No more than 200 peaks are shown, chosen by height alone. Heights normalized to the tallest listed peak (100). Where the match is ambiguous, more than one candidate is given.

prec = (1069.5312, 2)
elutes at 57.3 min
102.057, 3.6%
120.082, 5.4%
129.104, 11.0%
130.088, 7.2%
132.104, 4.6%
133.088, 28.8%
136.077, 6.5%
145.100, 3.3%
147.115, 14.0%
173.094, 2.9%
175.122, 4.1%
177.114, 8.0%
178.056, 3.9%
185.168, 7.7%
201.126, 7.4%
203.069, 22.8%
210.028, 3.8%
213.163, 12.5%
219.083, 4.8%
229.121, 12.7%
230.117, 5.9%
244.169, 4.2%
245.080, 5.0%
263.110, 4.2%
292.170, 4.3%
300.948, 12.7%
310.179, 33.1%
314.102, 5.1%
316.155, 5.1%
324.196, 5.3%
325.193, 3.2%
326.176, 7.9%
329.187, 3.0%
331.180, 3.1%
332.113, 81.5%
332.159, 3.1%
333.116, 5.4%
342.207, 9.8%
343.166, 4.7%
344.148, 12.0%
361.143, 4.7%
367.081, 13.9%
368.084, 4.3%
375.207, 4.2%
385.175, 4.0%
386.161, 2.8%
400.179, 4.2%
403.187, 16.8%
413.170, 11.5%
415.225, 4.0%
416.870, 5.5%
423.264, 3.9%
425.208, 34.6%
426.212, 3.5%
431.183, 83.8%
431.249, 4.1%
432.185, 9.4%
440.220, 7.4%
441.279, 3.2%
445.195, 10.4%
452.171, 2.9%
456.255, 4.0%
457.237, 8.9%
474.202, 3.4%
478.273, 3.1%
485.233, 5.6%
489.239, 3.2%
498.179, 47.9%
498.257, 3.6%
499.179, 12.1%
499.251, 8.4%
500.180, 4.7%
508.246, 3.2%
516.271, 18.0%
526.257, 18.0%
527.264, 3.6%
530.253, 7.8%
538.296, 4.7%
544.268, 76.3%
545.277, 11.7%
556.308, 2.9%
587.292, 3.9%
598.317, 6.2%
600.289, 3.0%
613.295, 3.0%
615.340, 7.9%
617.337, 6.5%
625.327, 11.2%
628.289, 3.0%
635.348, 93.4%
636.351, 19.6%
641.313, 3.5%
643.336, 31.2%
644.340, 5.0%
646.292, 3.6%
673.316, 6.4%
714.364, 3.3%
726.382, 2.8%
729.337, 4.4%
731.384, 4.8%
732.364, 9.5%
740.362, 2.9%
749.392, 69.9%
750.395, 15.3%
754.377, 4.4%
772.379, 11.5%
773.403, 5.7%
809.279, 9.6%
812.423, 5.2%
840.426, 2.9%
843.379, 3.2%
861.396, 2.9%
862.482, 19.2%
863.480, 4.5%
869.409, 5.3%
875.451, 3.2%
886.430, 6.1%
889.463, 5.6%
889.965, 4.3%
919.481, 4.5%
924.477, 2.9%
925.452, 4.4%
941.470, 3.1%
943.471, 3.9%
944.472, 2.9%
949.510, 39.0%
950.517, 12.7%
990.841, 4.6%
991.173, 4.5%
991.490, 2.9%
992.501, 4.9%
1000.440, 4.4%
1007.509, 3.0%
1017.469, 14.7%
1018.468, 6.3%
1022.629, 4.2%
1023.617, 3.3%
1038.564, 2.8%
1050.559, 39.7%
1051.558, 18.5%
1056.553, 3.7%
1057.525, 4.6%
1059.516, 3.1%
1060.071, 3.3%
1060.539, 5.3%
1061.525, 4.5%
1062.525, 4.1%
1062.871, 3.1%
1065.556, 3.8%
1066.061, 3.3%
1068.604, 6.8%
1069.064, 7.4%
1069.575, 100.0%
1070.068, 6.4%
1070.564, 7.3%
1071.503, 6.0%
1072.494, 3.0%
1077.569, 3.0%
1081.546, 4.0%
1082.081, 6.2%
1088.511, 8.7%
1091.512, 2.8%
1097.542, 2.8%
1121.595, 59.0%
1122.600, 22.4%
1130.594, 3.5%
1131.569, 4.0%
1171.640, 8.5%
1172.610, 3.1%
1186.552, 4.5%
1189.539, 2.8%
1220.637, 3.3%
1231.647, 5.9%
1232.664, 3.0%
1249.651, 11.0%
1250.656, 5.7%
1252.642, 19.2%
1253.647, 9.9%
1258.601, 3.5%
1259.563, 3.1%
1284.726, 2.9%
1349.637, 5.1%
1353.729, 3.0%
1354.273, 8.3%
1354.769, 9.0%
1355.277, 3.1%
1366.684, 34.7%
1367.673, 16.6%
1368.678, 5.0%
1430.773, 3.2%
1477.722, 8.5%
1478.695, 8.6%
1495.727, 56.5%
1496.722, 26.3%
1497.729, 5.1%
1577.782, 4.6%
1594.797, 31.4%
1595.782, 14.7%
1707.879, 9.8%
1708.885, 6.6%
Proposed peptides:
  SDEVLVENMATSINPIDYK, 99%
Theoretical neutral mass: 2137.0249 Da
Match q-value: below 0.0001
Protein: NADP-dependent oxidoreductase (KIJ07_01170, A0ABS7V0Y9)
Location: 27-45
Protein's organism: Leuconostoc gelidum
Neutral mass: 2137.048 Da
Residues the ladder does not order: S1-D2
Interpreted peaks:
| m/z | ion |
|---|---|
| 102.057 | immonium E |
| 129.104 | y1-H2O+ |
| 130.088 | y1-NH3+ |
| 136.077 | immonium Y |
| 145.100 | AT-CO internal |
| 147.115 | y1+ |
| 173.094 | AT internal |
| 185.168 | VL-CO internal |
| 201.126 | SI internal |
| 203.069 | b2+ |
| 213.163 | VL internal |
| 229.121 | EV internal |
| 245.080 | DE internal |
| 292.170 | y2-H2O+ |
| 310.179 | y2+ |
| 314.102 | b3-H2O+ |
| 324.196 | EVL-H2O internal |
| 325.193 | INP internal |
| 326.176 | PID internal |
| 332.113 | b3+ |
| 333.116 | b3+ isotope |
| 342.207 | EVL internal |
| 343.166 | VEN internal |
| 344.148 | DEV internal |
| 403.187 | a4+ |
| 413.170 | b4-H2O+ |
| 425.208 | y3+ |
| 426.212 | y3+ isotope |
| 431.183 | b4+ |
| 432.185 | b4+ isotope |
| 440.220 | NPID internal |
| 441.279 | EVLV internal |
| 457.237 | DEVL internal |
| 489.239 | PIDY internal |
| 516.271 | a5+ |
| 526.257 | b5-H2O+ |
| 527.264 | b5-H2O+ isotope |
| 538.296 | y4+ |
| 544.268 | b5+ |
| 545.277 | b5+ isotope |
| 615.340 | a6+ |
| 617.337 | y5-H2O+ |
| 625.327 | b6-H2O+ |
| 635.348 | y5+ |
| 636.351 | y5+ isotope |
| 643.336 | b6+ |
| 644.340 | b6+ isotope |
| 731.384 | y6-H2O+ |
| 732.364 | y6-NH3+ |
| 749.392 | y6+ |
| 750.395 | y6+ isotope |
| 754.377 | b7-H2O+ |
| 772.379 | b7+ |
| 862.482 | y7+ |
| 863.480 | y7+ isotope |
| 886.430 | b8+ |
| 949.510 | y8+ |
| 950.517 | y8+ isotope |
| 1000.440 | b9-NH3+ |
| 1017.469 | b9+ |
| 1018.468 | b9+ isotope |
| 1050.559 | y9+ |
| 1051.558 | y9+ isotope |
| 1088.511 | b10+ |
| 1121.595 | y10+ |
| 1122.600 | y10+ isotope |
| 1252.642 | y11+ |
| 1253.647 | y11+ isotope |
| 1259.563 | b12-NH3+ |
| 1366.684 | y12+ |
| 1477.722 | y13-H2O+ |
| 1478.695 | y13-NH3+ |
| 1495.727 | y13+ |
| 1496.722 | y13+ isotope |
| 1497.729 | y13+ 2nd isotope |
| 1577.782 | y14-NH3+ |
| 1594.797 | y14+ |
| 1707.879 | y15+ |
| 1708.885 | y15+ isotope |

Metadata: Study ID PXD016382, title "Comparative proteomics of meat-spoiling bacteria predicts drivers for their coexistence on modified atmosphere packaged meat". Recorded for this sample: material: bacterial cells; medium: meat simulation medium; time: exponential growth phase. The protease used was trypsin. Data were collected with HCD fragmentation on Q Exactive HF-X.